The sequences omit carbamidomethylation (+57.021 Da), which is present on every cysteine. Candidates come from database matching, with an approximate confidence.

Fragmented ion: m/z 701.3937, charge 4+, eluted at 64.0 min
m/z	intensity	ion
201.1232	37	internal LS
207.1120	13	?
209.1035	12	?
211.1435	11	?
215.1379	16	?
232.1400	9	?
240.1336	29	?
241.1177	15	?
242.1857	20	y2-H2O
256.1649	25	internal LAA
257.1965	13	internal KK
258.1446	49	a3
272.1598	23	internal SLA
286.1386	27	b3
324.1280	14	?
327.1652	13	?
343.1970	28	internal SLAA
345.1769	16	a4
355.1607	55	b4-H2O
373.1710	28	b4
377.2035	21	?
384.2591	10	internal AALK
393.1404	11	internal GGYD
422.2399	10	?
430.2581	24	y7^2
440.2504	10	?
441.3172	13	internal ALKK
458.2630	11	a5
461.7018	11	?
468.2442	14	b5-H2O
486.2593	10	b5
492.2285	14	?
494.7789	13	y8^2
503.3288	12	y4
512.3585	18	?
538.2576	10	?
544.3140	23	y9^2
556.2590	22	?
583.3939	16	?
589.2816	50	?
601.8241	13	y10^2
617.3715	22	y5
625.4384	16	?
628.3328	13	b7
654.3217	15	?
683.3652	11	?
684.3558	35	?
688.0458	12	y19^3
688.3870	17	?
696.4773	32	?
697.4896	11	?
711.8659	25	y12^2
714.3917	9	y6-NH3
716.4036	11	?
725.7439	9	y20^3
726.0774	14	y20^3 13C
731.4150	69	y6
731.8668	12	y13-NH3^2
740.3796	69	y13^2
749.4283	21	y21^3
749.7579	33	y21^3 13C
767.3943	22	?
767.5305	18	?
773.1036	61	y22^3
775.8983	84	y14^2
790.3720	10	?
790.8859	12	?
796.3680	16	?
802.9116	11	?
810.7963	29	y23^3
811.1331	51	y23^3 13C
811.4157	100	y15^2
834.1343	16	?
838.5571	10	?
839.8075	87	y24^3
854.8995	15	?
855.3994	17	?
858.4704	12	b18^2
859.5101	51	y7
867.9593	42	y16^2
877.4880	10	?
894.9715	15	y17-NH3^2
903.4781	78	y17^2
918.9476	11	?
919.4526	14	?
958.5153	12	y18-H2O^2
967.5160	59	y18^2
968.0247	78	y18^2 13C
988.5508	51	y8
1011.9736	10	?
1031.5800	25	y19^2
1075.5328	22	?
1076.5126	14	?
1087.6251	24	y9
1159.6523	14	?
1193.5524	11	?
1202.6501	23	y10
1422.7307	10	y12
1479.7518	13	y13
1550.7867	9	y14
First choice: N[Deamidated]GLSLAALKKALAAGGYDVEKNNSRIK, 99%
Mods: deamidation on N1
Backbone bonds with an ion: 20 of 26
Protein match: Histone H1.5 (H1-5, P16401)
Protein positions: 58-84
Taxon: Homo sapiens
Measured neutral mass: 2801.546 Da
Residues whose order the peaks leave open: N1-L3, G16-Y17, S24-K27

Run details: The biological material was derived from Homo sapiens. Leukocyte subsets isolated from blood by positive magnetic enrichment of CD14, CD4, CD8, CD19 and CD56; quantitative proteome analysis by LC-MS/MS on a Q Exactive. Sample details: clinical group: rheumatoid arthritis; material: CD14+ monocytes; method: LC-MS/MS Q Exactive. Proteins were digested with trypsin. Acquired with HCD fragmentation.